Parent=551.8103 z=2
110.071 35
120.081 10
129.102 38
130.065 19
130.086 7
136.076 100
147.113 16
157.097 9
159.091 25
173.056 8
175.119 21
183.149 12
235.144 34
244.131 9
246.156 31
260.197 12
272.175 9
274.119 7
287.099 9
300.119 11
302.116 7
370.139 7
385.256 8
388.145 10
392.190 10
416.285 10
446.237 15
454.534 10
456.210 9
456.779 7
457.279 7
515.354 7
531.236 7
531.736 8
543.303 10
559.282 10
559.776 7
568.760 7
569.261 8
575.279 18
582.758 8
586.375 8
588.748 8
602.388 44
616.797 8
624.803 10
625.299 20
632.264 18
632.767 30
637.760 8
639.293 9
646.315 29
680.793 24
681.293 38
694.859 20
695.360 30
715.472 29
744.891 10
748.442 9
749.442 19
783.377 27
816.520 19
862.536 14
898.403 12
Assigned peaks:
147.113 y1 +K
260.197 y2 +I
416.285 y4 +GV
515.354 y5 +V
602.388 y6 +S
715.472 y7 +L
816.520 y8 +T
173.056 b2 +DG
287.099 b3 +N
388.145 b4 +T
129.102 y1-H2O
130.086 y1-NH3
456.779 y9-H2O++
370.139 b4-H2O
457.279 y9-H2O++ isotope
Possible sequences:
1. DGNTLSVGVIK [very high]
Modifications: none
Calculated mass: 1101.6030 Da
Error: +2.8 ppm
Matched intensity: 22%
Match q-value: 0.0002
Protein's organism: Mus musculus
Precursor neutral mass: 1101.606 Da
Order taken from the database: D1-G2, G8-V9

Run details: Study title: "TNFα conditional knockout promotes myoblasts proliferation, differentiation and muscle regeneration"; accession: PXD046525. The sample comes from Mus musculus. Nuclear/cytoplasmic protein kit extraction, sonication, acetone precipitation, trypsin digestion, DTT/IAA; nanoLC (EASY-nLC 1200, 25 cm C18, 90 min gradient) on Orbitrap Exploris 480 with FAIMS (-45/-65 V), DDA top-25 HCD. The protease used was trypsin. Instrument used: Orbitrap Exploris 480. Fragmentation used: HCD.